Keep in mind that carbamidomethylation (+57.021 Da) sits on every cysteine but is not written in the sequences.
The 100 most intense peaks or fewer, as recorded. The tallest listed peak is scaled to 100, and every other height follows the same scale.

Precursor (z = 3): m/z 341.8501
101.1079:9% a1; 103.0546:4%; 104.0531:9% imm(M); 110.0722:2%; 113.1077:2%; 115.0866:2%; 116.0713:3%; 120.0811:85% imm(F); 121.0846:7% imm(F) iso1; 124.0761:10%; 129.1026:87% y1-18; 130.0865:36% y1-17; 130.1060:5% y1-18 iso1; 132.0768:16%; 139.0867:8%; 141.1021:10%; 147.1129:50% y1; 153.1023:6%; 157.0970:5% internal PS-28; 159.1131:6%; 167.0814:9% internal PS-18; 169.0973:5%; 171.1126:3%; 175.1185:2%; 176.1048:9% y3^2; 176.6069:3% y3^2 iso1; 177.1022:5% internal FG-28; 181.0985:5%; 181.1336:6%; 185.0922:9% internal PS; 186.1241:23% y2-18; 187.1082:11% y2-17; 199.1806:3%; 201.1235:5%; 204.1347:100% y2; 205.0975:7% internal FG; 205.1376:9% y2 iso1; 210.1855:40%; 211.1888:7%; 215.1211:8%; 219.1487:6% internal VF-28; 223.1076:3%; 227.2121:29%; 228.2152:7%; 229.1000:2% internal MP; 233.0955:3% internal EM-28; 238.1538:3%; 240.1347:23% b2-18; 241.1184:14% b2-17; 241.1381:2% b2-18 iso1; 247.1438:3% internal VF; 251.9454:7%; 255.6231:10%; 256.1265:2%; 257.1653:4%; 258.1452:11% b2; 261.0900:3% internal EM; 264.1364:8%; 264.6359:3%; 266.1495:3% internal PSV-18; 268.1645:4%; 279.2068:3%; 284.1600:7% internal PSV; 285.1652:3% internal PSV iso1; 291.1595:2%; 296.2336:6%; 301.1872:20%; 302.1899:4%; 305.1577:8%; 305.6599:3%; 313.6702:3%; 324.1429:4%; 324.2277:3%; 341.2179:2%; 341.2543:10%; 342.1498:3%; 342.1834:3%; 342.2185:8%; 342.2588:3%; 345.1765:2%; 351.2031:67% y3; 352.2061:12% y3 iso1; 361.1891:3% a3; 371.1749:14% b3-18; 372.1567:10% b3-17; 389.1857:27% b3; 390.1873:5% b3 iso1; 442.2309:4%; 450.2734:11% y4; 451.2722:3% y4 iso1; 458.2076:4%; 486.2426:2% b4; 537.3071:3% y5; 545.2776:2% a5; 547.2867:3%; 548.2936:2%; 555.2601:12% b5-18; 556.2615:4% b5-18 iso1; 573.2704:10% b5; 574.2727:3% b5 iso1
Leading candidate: KEMPSVFGK at M+1 - 99%
Bonds covered: 7 of 8
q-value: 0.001
Neutral mass: 1022.528 Da (M+1 peak)
Residues whose order the peaks leave open: K1-E2

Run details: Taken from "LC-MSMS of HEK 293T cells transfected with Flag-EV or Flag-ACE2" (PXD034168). The sample was obtained from Homo sapiens. Proteolysis: trypsin. The instrument was Q Exactive HF, and the fragmentation method was HCD.